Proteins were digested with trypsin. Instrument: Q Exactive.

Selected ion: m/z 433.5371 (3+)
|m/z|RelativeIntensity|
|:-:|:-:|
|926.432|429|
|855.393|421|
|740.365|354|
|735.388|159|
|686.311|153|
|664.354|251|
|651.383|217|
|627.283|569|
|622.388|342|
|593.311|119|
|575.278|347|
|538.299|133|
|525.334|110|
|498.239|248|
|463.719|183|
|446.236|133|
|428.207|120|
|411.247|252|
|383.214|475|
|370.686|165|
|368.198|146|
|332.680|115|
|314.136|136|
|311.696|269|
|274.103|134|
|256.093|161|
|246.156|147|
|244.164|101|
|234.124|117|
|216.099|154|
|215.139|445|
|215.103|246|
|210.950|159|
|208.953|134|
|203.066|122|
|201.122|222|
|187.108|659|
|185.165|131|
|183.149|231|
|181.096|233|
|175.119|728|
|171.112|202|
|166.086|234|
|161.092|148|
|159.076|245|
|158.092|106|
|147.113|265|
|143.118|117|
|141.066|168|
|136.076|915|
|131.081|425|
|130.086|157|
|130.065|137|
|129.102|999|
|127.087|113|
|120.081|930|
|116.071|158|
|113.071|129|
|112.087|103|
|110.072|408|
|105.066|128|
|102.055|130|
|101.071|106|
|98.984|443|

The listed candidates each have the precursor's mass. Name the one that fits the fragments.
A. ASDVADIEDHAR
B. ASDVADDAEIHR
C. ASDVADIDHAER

Option A, ASDVADIEDHAR. Series b and y, matched ions: 12 for A, 9 for B and 10 for C.

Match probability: 0.99
Peak identities:
- 102.055: imm(E)
- 110.072: imm(H)
- 112.087: imm(R-NH3)
- 131.081: a_2
- 141.066: b_2-H2O
- 158.092: y_1-NH3
- 159.076: b_2
- 175.119: y_1
- 246.156: y_2
- 256.093: b_3-H2O
- 274.103: b_3
- 370.686: y_6²⁺
- 383.214: y_3
- 463.719: y_8²⁺
- 498.239: y_4
- 627.283: y_5
- 740.365: y_6
- 855.393: y_7
- 926.432: y_8